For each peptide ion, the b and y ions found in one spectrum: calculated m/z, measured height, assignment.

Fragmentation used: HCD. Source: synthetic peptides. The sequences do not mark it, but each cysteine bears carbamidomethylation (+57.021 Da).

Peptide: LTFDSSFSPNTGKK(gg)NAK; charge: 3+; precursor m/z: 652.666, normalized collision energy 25
147.1128; 40 (y1)
215.1390; 220 (b2)
332.1928; 20 (y3)
477.2344; 30 (b4)
536.2989; 90 (y9++)
579.8149; 100 (y10++)
653.3491; 400 (y11++)
696.8651; 160 (y12++)
740.3812; 440 (y13++)
797.8947; 490 (y14++)
812.9019; 10 (b14++)
871.4288; 999 (y15++)
921.9527; 280 (y16++)
1071.5906; 90 (y9)
1158.6226; 40 (y10)

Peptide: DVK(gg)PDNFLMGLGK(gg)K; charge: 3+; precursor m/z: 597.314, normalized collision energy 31
147.1128; 50 (y1)
215.1026; 110 (b2)
280.1818; 20 (y4++)
308.6925; 10 (y5++)
374.2127; 90 (y6++)
389.2507; 90 (y2)
392.1852; 20 (b6++)
430.7548; 20 (y7++)
446.2722; 360 (y3)
457.2405; 330 (b3)
465.7194; 80 (b7++)
522.2615; 30 (b8++)
559.3562; 170 (y4)
616.3777; 999 (y5)
667.3503; 240 (y11++)
669.3203; 20 (b5)
747.4182; 959 (y6)
783.3632; 140 (b6)
788.4193; 210 (y12++)
860.5023; 190 (y7)
930.4316; 340 (b7)
1007.5707; 30 (y8)
1043.5156; 110 (b8)
1121.6135; 20 (y9)
1231.5776; 20 (b10)
1236.6405; 10 (y10)

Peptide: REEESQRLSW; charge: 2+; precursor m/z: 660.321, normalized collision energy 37
205.0972; 599 (y1)
286.1510; 190 (b2)
292.1292; 619 (y2)
316.1377; 30 (b5++)
405.2133; 20 (y3)
415.1936; 300 (b3)
458.2176; 999 (b7++)
514.7596; 150 (b8++)
544.2361; 519 (b4)
558.2756; 519 (b9++)
561.3143; 90 (y4)
631.2682; 470 (b5)
689.3729; 110 (y5)
759.3268; 539 (b6)
776.4050; 559 (y6)
905.4476; 370 (y7)
1034.4901; 460 (y8)
1163.5327; 470 (y9)

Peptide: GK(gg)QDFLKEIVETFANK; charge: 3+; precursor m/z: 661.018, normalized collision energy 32
147.1128; 150 (y1)
240.1343; 60 (y4++)
261.1557; 310 (y2)
300.1666; 260 (b2)
332.1928; 180 (y3)
404.7136; 30 (y7++)
428.2252; 120 (b3)
461.2556; 20 (y8++)
466.2534; 40 (b7++)
479.2613; 190 (y4)
530.7747; 350 (b8++)
543.2521; 60 (b4)
580.3090; 450 (y5)
587.3168; 160 (b9++)
589.8244; 180 (y10++)
636.8510; 70 (b10++)
646.3665; 50 (y11++)
690.3206; 120 (b5)
701.3723; 60 (b11++)
709.3515; 749 (y6)
719.9006; 120 (y12++)
751.8961; 50 (b12++)
777.4141; 230 (y13++)
803.4046; 270 (b6)
808.4199; 999 (y7)
841.4434; 460 (y14++)
921.5040; 340 (y8)
931.4996; 60 (b7)
1050.5466; 370 (y9)
1060.5422; 180 (b8)
1173.6262; 90 (b9)
1178.6416; 130 (y10)